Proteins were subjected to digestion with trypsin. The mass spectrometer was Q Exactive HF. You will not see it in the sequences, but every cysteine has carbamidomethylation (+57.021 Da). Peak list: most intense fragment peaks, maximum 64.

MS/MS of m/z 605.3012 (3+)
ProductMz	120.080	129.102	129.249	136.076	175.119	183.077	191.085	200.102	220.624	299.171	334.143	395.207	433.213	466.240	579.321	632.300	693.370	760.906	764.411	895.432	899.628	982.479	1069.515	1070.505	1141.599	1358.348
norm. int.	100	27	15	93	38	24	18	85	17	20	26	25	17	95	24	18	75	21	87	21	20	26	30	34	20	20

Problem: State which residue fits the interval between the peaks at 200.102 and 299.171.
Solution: Gap of 99.069 observed, consistent with residue mass 99.068 for valine (V).

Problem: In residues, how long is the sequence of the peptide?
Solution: The peptide is 17 residues long.

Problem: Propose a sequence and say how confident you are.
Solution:
1. AQVFDALSSMANIAGYR (99%)

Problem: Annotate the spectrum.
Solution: Imm-F (120.080); Imm-Y (136.076); y1 (175.119); b2-NH3 (183.077); b2 (200.102); b3 (299.171); y3 (395.207); y4 (466.240); y5 (579.321); b6 (632.300); y6 (693.370); y7 (764.411); y8 (895.432); y9 (982.479); y10 (1069.515)

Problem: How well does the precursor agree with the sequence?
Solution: The theoretical value, m/z 605.3016, yields a relative error of -0.6 ppm.

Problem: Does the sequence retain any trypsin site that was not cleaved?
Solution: Zero missed sites.